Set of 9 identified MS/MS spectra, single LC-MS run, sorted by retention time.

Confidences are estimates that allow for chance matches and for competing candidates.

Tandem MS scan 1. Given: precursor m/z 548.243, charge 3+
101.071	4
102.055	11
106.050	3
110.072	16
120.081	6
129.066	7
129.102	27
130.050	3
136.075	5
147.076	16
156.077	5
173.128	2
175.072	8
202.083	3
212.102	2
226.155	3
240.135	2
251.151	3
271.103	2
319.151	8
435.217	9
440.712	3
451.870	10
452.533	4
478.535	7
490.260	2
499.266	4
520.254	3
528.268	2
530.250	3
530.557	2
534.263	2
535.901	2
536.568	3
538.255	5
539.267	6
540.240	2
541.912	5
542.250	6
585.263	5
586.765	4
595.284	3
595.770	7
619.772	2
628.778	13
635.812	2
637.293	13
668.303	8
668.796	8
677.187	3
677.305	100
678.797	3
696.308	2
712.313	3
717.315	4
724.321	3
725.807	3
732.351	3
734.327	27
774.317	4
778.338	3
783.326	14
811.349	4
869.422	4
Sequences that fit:
  SSNPSSRDSSPSRDY via the M+1 peak 0.99
Elemental formula: C64H100N22O29; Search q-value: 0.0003; Species: Homo sapiens
Peak assignments: Y immonium = 136.075, a2 = 147.076, b2 = 175.072, int. SN = 202.083, int. NP = 212.102, b3-18 = 271.103, y5^2 = 319.151, y12^3 = 451.870, y4 = 540.240, y10^2 = 585.263, y11-18^2 = 619.772, y11^2 = 628.778, y5 = 637.293, y12-18^2 = 668.303, y12-17^2 = 668.796, y12^2 = 677.305, y6 = 724.321, y13-17^2 = 725.807, y13^2 = 734.327

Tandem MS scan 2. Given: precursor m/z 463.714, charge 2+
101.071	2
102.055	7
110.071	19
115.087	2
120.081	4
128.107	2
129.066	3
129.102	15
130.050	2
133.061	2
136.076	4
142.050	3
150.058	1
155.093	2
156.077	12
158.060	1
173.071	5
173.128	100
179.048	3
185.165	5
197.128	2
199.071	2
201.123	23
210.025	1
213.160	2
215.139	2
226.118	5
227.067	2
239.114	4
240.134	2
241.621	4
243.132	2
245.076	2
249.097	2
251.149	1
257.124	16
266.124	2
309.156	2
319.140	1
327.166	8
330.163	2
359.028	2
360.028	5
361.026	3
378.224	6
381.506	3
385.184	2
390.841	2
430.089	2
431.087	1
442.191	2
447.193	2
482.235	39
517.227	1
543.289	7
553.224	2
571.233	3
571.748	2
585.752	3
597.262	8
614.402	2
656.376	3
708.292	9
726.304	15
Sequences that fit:
  SLEDPQTH 0.99
Elemental formula: C38H59N11O16; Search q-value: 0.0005
Peak assignments: Q immonium = 101.071, E immonium = 102.055, H immonium = 110.071, y1 = 156.077, a2 = 173.128, b2 = 201.123, int. LE-28 = 215.139, int. PQ = 226.118, int. ED-18 = 227.067, y2-18 = 239.114, y4^2 = 241.621, int. LE = 243.132, int. ED = 245.076, y2 = 257.124, int. PQT-18 = 309.156, int. PQT = 327.166, b3 = 330.163, y3 = 385.184, int. DPQT = 442.191, y4 = 482.235, y5 = 597.262, y6-18 = 708.292, y6 = 726.304

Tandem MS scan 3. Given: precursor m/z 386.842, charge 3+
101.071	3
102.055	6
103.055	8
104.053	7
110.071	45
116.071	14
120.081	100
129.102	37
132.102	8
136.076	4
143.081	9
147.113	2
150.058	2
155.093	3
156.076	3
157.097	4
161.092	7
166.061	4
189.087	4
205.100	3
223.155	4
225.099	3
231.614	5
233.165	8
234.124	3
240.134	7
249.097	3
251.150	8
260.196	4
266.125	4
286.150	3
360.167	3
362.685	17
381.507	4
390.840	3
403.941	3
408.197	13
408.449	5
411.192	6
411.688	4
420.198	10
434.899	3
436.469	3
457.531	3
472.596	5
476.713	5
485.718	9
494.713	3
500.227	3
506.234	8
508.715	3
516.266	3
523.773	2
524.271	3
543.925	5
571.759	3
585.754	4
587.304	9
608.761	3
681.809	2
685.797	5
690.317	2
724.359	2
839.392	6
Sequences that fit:
  STMDHARHGF 0.99
Elemental formula: C48H71N17O15S; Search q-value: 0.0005; Species: Homo sapiens
Peak assignments: M immonium = 104.053, H immonium = 110.071, F immonium = 120.081, a2 = 161.092, b2 = 189.087, y3 = 360.167, y6^2 = 362.685, y7-18^2 = 411.192, y7-17^2 = 411.688, y7^2 = 420.198, y8-18^2 = 476.713, y8^2 = 485.718, y4 = 516.266, y5 = 587.304, y6 = 724.359, y7 = 839.392

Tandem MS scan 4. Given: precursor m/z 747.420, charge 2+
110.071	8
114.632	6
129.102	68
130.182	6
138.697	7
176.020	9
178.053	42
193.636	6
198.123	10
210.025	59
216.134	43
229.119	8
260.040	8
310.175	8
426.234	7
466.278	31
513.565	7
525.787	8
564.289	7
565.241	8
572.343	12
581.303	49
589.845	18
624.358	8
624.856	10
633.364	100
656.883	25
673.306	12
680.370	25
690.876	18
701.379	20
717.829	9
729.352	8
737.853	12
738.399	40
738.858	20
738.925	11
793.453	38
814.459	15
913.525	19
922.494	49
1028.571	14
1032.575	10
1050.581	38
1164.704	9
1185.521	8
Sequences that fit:
  LN[Deamidated]SKKEIVDRKY 0.99
Elemental formula: C66H112N18O21; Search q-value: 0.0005; Species: Homo sapiens
Peak assignments: int. SK-18 = 198.123, int. SK = 216.134, b2 = 229.119, y2 = 310.175, b4-18 = 426.234, y3 = 466.278, b5 = 572.343, y4 = 581.303, y9^2 = 589.845, y10-18^2 = 624.358, y10-17^2 = 624.856, y10^2 = 633.364, b11^2 = 656.883, y5 = 680.370, y11^2 = 690.876, b6 = 701.379, y6 = 793.453, b7 = 814.459, b8 = 913.525, y7 = 922.494, b9 = 1028.571, y8-18 = 1032.575, y8 = 1050.581

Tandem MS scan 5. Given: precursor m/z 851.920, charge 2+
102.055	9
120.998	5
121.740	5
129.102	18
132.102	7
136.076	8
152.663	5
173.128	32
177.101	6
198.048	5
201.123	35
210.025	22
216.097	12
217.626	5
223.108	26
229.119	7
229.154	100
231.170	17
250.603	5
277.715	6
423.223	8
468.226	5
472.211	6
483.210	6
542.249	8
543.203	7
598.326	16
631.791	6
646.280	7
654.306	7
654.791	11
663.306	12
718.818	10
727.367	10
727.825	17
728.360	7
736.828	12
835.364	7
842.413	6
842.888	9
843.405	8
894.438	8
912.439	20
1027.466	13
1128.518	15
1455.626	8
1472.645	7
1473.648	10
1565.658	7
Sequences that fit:
  QREALENAN[Deamidated]TNTEVL 0.90
Elemental formula: C69H115N21O29; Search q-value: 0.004; Species: Homo sapiens
Peak assignments: E immonium = 102.055, y1 = 132.102, y2 = 231.170, b5 = 598.326, b12-18^2 = 663.306, b6 = 727.367, b13-18^2 = 727.825, b13^2 = 736.828, precursor-17^2 = 843.405, b8-18 = 894.438, b8 = 912.439, b9 = 1027.466, b10 = 1128.518, b13-17 = 1455.626, b13 = 1472.645, b13 iso1 = 1473.648

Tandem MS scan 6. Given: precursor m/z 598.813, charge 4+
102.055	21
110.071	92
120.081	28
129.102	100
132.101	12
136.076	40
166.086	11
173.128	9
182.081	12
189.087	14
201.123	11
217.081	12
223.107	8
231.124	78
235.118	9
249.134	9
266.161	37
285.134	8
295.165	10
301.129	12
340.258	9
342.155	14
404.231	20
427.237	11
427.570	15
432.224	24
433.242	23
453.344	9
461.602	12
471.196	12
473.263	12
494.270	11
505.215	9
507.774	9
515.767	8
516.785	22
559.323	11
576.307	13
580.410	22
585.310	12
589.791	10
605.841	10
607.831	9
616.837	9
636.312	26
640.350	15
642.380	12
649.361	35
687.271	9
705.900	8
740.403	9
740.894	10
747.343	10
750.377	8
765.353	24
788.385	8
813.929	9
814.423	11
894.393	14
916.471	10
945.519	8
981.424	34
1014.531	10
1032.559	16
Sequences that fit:
  KHPNIVRLHDSISEEGFHYL via the M+1 peak 0.99
Elemental formula: C108H163N31O31; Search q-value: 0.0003
Peak assignments: E immonium = 102.055, H immonium = 110.071, F immonium = 120.081, y1 = 132.101, Y immonium = 136.076, int. SI-28 = 173.128, int. SE-28 = 189.087, int. SI = 201.123, int. SE = 217.081, int. HP = 235.118, b2-17 = 249.134, b2 = 266.161, int. FH = 285.134, y2 = 295.165, int. HY = 301.129, int. GFH = 342.155, b10^3 = 404.231, y3 = 432.224, b11^3 = 433.242, int. EGFH = 471.196, int. GFHY = 505.215, b10^2 = 605.841, y5 = 636.312, b11-18^2 = 640.350, b11^2 = 649.361, b12^2 = 705.900, b13-18^2 = 740.403, b13-17^2 = 740.894, y6-18 = 747.343, y6 = 765.353, b14^2 = 813.929, y7 = 894.393, y8 = 981.424

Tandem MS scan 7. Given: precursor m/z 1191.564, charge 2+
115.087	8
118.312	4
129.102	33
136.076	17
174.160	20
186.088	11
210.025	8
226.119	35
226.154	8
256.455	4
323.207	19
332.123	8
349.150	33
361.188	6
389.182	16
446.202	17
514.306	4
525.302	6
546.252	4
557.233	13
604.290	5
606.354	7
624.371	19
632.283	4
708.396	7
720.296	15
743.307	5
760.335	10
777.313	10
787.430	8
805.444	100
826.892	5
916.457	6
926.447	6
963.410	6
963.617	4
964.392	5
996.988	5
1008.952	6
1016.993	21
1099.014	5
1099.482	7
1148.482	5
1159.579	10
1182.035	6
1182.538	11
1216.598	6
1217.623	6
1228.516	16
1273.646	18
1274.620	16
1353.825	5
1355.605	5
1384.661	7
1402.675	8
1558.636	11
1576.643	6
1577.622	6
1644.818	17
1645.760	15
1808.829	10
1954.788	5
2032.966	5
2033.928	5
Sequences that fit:
  QGYPQYGWQGGPQEPPKTTVY via the M+1 peak 0.90
Elemental formula: C110H153N27O33; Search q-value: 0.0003; Species: Homo sapiens
Peak assignments: Y immonium = 136.076, b2 = 186.088, int. PQ = 226.119, int. PK = 226.154, int. PPK = 323.207, b3-17 = 332.123, b3 = 349.150, int. YPQ = 389.182, b4 = 446.202, int. PPKTT = 525.302, b5-17 = 557.233, int. PPKTTV = 624.371, int. PQYGW = 632.283, y6 = 708.396, b6-17 = 720.296, int. PQYGWQ = 760.335, b7-17 = 777.313, y7-18 = 787.430, y7 = 805.444, b8-17 = 963.410, y18^2 = 1016.993, b10-17 = 1148.482, y10 = 1159.579, precursor-18^2 = 1182.035, precursor-17^2 = 1182.538, y11 = 1216.598, y12 = 1273.646, y13-17 = 1384.661, y15 = 1644.818, y18 = 2032.966

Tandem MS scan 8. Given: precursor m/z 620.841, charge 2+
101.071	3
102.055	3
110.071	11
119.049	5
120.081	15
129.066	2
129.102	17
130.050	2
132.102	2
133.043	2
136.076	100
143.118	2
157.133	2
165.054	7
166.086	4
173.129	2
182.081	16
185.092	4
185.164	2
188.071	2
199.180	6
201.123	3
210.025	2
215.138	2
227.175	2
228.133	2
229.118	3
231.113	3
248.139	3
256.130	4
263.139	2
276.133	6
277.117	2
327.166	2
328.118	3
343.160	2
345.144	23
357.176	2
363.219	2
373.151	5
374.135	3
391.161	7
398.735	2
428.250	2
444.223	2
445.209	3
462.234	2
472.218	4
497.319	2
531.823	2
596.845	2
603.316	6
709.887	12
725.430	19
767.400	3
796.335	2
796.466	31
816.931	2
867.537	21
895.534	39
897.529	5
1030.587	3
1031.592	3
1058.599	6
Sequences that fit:
  IRQVLDAVYY via the M+1 peak 0.99
Elemental formula: C58H90N14O16; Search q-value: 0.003; Species: Homo sapiens
Peak assignments: Q immonium = 101.071, Y immonium = 136.076, y1 = 182.081, int. LD-28 = 201.123, int. QV = 228.133, int. LD = 229.118, int. VY = 263.139, y2 = 345.144, b6^2 = 363.219, b7^2 = 398.735, b4 = 497.319, b6 = 725.430, b7 = 796.466, a8 = 867.537, b8 = 895.534, b9 = 1058.599

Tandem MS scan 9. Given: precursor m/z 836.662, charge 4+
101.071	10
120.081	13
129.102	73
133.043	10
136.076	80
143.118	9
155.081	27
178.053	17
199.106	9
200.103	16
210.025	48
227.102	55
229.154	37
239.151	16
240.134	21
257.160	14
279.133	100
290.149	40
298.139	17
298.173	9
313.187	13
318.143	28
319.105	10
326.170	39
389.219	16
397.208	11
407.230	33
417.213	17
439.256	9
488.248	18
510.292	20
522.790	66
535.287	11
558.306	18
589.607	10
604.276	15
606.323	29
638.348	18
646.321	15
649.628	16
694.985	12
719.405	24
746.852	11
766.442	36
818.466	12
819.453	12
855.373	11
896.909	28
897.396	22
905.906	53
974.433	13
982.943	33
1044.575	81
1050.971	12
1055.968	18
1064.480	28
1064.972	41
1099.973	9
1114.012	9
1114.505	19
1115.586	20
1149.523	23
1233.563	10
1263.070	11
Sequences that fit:
  GLSKMEGKGDVMSTAC[Carbamidomethyl]GTPGYVAPEVLAQKPY via the M+2 peak 0.90
Elemental formula: C145H233N37O47S3; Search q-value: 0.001; Species: Homo sapiens
Peak assignments: Q immonium = 101.071, C(cam) immonium = 133.043, Y immonium = 136.076, a2 = 143.118, int. PG = 155.081, int. TP = 199.106, int. AQ = 200.103, int. PE = 227.102, b3-18 = 240.134, int. QK = 257.160, y2 = 279.133, int. APE = 298.139, int. LAQ = 313.187, int. PGY = 318.143, int. C[Carbamidomethyl]GT = 319.105, int. PEV = 326.170, y3-18 = 389.219, int. VAPE = 397.208, y3 = 407.230, int. PGYV = 417.213, int. PEVL = 439.256, int. PGYVA = 488.248, int. PEVLA = 510.292, y9^2 = 522.790, y4 = 535.287, y10^2 = 558.306, b18^3 = 604.276, y5 = 606.323, int. PEVLAQ = 638.348, b6 = 646.321, y6 = 719.405, b15^2 = 746.852, y7 = 818.466, b17^2 = 855.373, b18-18^2 = 896.909, b18-17^2 = 897.396, b18^2 = 905.906, b20-17^2 = 974.433, b20^2 = 982.943, y9 = 1044.575, b21-17^2 = 1055.968, b21^2 = 1064.480, b22^2 = 1114.012, b22^2 iso1 = 1114.505, b23^2 = 1149.523

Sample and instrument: The origin of the sample is Homo sapiens. The sample: material: prefrontal cortex, sarkosyl-insoluble filament extract; clinical group: FTLD-TDP type C; extract: sarkosyl-insoluble, chymotrypsin digest; fraction: 1. The digest was prepared with chymotrypsin. These are HCD spectra acquired on Q Exactive Plus.